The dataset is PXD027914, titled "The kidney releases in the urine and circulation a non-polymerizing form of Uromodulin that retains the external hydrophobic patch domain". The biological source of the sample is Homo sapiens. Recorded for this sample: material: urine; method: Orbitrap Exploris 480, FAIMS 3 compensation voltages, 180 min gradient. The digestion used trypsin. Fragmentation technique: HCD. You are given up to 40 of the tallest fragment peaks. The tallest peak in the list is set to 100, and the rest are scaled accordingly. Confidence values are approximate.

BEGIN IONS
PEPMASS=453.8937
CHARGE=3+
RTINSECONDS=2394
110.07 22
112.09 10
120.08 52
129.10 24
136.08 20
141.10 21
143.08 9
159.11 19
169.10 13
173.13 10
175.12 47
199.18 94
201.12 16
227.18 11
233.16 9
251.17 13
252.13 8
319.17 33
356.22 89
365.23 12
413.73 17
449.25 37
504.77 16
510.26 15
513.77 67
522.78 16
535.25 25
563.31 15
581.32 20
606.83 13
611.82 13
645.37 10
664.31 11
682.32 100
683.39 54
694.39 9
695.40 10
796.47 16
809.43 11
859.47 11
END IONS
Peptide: M[+15.9949]SVEADIN[-17.0265]GLRR - 0.75
Interpreted peaks:
y1: 175.12
y4^2: 251.17
y6^2: 356.22
y7^2: 413.73
y8^2: 449.25
y9^2: 513.77
y10^2: 563.31
y11^2: 606.83
y5-NH3: 581.32
y6-NH3: 694.39
y7-NH3: 809.43
y9-H2O^2: 504.77
imm(R-NH3): 112.09